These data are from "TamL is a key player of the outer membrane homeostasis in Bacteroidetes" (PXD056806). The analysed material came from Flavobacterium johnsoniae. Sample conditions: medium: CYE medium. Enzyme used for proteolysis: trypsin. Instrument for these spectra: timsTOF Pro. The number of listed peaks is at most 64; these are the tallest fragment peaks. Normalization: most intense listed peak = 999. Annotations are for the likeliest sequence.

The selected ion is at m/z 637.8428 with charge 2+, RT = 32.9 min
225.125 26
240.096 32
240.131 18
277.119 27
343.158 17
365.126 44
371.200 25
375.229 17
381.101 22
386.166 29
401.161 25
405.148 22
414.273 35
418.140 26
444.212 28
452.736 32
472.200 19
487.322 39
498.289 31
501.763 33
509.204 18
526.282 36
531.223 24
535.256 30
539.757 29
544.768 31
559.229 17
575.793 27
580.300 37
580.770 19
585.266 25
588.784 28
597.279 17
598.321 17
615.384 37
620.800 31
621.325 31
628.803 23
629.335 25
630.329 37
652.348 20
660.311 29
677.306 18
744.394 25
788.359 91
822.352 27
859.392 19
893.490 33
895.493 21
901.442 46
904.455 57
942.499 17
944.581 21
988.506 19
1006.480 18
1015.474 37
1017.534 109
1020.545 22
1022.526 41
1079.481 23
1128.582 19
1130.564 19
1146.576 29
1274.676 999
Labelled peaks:
487.322	y(4)+
615.384	y(5)+
904.455	y(7)+
452.736	y(7)++
1017.534	y(8)+
1146.576	y(9)+
660.311	b(5)+
788.359	b(6)+
901.442	b(7)+
1015.474	b(8)+
1128.582	b(9)+
444.212	y(7)-NH3++
240.131	b(2)-H2O+
386.166	b(6)-NH3++
629.335	precursor-NH3++
1274.676	precursor+
418.140	int C(+57.02)EQ
531.223	int LC(+57.02)EQ
Ranked matches:
#1 KELC(+57.02)EQLNLK (very strong)
PTMs: carbamidomethylation on C4
Molecular formula: C54H95N15O18S
Monoisotopic mass: 1273.6700 Da
Share of listed intensity explained: 59%
Cleavages seen: 8 of 9
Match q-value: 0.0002
Order not fixed by the main ion series: C4-E5